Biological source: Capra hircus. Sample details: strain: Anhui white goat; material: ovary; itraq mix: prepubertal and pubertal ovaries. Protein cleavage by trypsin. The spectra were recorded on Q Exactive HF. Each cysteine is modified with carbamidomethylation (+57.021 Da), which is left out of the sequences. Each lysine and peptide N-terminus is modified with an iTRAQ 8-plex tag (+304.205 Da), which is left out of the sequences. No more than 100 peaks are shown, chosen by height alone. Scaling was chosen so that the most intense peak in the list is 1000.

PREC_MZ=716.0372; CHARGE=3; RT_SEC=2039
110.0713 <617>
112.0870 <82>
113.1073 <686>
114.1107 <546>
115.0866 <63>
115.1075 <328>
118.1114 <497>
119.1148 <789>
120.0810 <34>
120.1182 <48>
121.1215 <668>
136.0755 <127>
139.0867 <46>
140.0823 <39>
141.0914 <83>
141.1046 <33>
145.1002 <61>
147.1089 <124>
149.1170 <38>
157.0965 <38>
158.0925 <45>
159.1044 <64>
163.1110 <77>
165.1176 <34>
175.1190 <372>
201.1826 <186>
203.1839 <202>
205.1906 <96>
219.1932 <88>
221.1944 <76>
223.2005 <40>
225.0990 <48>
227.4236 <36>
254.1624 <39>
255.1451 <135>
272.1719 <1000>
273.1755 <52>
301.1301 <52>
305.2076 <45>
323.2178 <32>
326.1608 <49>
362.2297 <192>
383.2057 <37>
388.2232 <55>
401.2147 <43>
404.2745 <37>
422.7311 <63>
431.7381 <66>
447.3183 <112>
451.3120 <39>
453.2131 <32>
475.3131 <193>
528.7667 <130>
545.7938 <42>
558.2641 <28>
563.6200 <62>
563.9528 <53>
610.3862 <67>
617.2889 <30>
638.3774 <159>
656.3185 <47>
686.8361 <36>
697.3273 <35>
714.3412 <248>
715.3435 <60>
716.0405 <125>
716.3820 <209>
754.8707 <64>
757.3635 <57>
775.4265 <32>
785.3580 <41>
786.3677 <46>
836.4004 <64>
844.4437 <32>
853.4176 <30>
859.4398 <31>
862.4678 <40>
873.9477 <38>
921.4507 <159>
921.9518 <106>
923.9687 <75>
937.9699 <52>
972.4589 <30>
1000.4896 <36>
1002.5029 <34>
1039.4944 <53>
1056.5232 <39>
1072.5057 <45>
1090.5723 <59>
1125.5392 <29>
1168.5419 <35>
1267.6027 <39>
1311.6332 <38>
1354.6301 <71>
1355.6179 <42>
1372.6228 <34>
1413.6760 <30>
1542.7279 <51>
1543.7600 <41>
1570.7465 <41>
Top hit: GLYHSVEWRPSEEPR
Assignment confidence: 99%
Precursor error: -0.6 ppm; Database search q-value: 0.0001; Precursor neutral mass: 2145.090 Da; Order taken from the database: V6-E7, W8-R9, S11-E12
Peak labels:
  175.1190 y1
  272.1719 y2
  401.2147 y3
  617.2889 y5
  714.3412 y6
  1056.5232 y8
  528.7667 y8++
  754.8707 y12++
  836.4004 y13++
  362.2297 b1
  475.3131 b2
  638.3774 b3
  775.4265 b4
  388.2232 b4++
  862.4678 b5
  431.7381 b5++
  1090.5723 b7
  545.7938 b7++
  937.9699 b13++
  158.0925 y1-NH3
  254.1624 y2-H2O
  255.1451 y2-NH3
  383.2057 y3-H2O
  697.3273 y6-NH3
  853.4176 y7-NH3
  1039.4944 y8-NH3
  1168.5419 y9-NH3
  1267.6027 y10-NH3
  1354.6301 y11-NH3
  422.7311 b5-H2O++
  447.3183 a2
  610.3862 a3
  716.0405 p+++
  225.0990 HS internal
  301.1301 YH internal
  110.0713 imm H
  112.0870 imm R-NH3
  136.0755 imm Y
  113.1073 reporter ion
  114.1107 reporter ion
  115.1075 reporter ion
  118.1114 reporter ion
  119.1148 reporter ion
  120.1182 reporter ion
  121.1215 reporter ion
  273.1755 y2 M+1
  715.3435 y6 M+1